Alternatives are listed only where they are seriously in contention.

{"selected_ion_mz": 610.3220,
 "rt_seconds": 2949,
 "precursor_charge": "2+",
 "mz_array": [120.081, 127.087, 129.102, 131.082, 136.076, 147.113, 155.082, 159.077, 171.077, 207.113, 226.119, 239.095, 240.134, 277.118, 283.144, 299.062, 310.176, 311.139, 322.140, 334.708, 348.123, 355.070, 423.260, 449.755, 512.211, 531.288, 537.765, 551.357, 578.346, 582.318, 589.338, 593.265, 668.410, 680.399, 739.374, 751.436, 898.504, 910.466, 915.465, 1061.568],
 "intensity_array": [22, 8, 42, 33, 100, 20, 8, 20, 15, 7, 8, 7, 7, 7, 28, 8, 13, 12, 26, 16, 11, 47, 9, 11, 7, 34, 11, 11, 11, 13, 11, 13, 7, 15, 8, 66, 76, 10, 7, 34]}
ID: SAYFAEKLYK
How sure: 99%
Modified residues: none; Chemical formula: C59H86N12O16; Monoisotopic mass: 1218.6285 Da; Mass error: +0.8 ppm; Share of listed intensity explained: 71%; Taxon: Homo sapiens; Neutral mass: 1218.629 Da
Fragment assignments: 147.11 = y1, 310.18 = y2, 423.26 = y3, 551.36 = y4, 680.40 = y5, 751.44 = y6, 898.50 = y7, 449.76 = y7 2+, 1061.57 = y8, 531.29 = y8 2+, 159.08 = b2, 322.14 = b3, 910.47 = b8, 129.10 = y1-H2O, 131.08 = a2, 283.14 = int. YF-CO, 311.14 = int. YF, 120.08 = imm F, 136.08 = imm Y

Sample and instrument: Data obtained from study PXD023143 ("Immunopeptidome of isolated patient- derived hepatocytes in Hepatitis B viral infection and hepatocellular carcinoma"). Sample organism: Homo sapiens. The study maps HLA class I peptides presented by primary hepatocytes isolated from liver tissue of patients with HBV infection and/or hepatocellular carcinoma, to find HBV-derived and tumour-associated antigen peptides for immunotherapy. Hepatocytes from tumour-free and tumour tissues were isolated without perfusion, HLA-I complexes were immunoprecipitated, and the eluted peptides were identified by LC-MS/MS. Sample conditions: extract: HLA-I bound peptides (immunoprecipitation). No protease digestion was performed before the peptides were measured. Fragment spectra were generated by HCD and measured on Orbitrap Fusion Lumos.